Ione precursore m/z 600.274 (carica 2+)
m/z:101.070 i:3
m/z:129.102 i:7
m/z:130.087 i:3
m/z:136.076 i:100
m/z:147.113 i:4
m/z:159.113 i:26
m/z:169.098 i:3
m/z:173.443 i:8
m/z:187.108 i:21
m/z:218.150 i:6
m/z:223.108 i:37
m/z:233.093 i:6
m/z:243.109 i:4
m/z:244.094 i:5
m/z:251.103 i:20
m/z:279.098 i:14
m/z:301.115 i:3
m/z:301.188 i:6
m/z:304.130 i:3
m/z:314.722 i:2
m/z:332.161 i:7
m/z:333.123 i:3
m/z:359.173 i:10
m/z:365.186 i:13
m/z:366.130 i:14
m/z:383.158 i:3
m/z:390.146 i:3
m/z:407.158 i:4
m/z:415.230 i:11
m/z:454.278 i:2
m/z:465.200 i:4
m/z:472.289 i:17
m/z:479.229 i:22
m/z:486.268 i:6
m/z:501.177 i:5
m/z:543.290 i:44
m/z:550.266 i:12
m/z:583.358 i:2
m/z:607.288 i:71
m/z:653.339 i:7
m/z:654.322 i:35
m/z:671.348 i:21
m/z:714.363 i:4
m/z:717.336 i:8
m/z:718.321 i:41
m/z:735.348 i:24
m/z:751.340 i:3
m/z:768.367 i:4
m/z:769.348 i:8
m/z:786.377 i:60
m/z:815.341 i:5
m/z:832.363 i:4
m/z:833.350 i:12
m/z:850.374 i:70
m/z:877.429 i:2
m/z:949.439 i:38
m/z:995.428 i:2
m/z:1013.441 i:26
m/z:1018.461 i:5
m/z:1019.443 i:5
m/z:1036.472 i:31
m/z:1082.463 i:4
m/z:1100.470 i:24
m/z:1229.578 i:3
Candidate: VSYDQGANM(ox)AK, high
PTMs: oxidation on M9 | Elemental formula: C49H78N14O19S | Calculated mass: 1198.5288 Da | Share of listed intensity explained: 86% | From protein: Rho-related GTP-binding protein RhoE (RND3, P61587) | Neutral mass: 1198.533 Da
Peaks accounted for:
- immonium Q, 101.070
- y(1)-H2O, 129.102
- y(1)-NH3, 130.087
- immonium Y, 136.076
- y(1), 147.113
- a(2), 159.113
- b(2)-H2O, 169.098
- b(2), 187.108
- y(2), 218.150
- internal SY-CO, 223.108
- internal SY-H2O, 233.093
- internal GAN, 243.109
- internal DQ, 244.094
- internal SY, 251.103
- internal YD, 279.098
- internal DQG, 301.115
- y(3)-CH4SO, 301.188
- b(3)-H2O, 332.161
- internal ANM(ox), 333.123
- y(3), 365.186
- internal SYD, 366.130
- internal GANM(ox), 390.146
- internal YDQ, 407.158
- y(4)-CH4SO, 415.230
- b(4), 465.200
- y(4), 479.229
- y(5)-CH4SO, 486.268
- y(6)-CH4SO, 543.290
- y(5), 550.266
- y(6), 607.288
- y(7)-CH4SO, 671.348
- y(7)-NH3, 718.321
- y(7), 735.348
- y(8)-CH4SO, 786.377
- y(8)-H2O, 832.363
- y(8)-NH3, 833.350
- y(8), 850.374
- y(9)-CH4SO, 949.439
- y(9)-H2O, 995.428
- y(9), 1013.441
- y(10)-CH4SO, 1036.472
- y(10)-H2O, 1082.463
- y(10), 1100.470

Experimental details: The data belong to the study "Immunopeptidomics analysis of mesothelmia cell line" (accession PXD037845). The sample was obtained from Homo sapiens. Peptides analyzed as is, no protease digest. Run on Orbitrap Fusion.